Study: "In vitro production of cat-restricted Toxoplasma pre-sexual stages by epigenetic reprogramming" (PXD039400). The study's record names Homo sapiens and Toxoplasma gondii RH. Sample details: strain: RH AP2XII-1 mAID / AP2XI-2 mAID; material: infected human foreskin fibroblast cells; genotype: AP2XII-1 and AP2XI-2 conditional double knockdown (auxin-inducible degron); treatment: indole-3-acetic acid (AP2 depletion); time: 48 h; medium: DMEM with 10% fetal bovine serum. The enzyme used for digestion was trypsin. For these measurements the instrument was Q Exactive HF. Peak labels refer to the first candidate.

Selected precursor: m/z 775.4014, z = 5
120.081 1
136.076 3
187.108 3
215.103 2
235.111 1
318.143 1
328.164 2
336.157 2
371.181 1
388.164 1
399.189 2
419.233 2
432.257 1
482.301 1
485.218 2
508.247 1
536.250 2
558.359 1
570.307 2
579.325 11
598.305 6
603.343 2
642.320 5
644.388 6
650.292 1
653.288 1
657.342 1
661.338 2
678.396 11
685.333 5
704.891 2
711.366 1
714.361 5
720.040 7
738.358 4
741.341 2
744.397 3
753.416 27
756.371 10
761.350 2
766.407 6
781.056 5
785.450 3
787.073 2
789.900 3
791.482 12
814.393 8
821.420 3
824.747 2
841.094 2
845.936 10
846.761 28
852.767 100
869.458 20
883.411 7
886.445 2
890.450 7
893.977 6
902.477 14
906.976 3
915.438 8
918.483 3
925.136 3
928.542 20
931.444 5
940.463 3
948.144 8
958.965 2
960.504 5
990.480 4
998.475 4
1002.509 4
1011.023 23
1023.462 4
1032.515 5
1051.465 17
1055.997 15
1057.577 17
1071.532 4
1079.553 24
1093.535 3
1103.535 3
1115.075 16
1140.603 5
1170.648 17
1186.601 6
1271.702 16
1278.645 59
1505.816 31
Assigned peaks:
* 432.257 = y4
* 579.325 = y5
* 678.396 = y6
* 791.482 = y7
* 928.542 = y8
* 1057.577 = y9
* 1170.648 = y10
* 1271.702 = y11
* 704.891 = y12(2+)
* 1505.816 = y13
* 753.416 = y13(2+)
* 960.504 = y17(2+)
* 1011.023 = y18(2+)
* 1079.553 = y19(2+)
* 720.040 = y19(3+)
* 1115.075 = y20(2+)
* 1278.645 = y23(2+)
* 852.767 = y23(3+)
* 890.450 = y24(3+)
* 482.301 = b5
* 642.320 = b6
* 756.371 = b7
* 869.458 = b8
* 1032.515 = b9
* 1103.535 = b10
* 744.397 = y13-H2O(2+)
* 893.977 = y16-H2O(2+)
* 1002.509 = y18-NH3(2+)
* 738.358 = b7-H2O
* 1186.601 = b11-H2O
* 318.143 = int. YAT-H2O
* 336.157 = int. YAT
* 388.164 = int. LC(+57.02)N
* 399.189 = int. PTEA
* 485.218 = int. PLC(+57.02)N
* 536.250 = int. PTEAH
* 598.305 = int. PLC(+57.02)NL
* 120.081 = imm. F
* 136.076 = imm. Y
Best match: IASPLC(+57.02)NLYATLPTEAHTDEGLPHTLEHLVFLGSR, 99%
Modified residues: carbamidomethylation on C6
Precursor mass error: +3.6 ppm
Bonds covered: 22 of 34
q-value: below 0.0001
Protein match: M16 family peptidase, putative (BN1205_031390, B9QNA3)
Residues: 98-132
Species: Toxoplasma gondii
Measured neutral mass: 3871.971 Da
Order taken from the database: I1-L5, P13-E15, D19-L22, L32-R35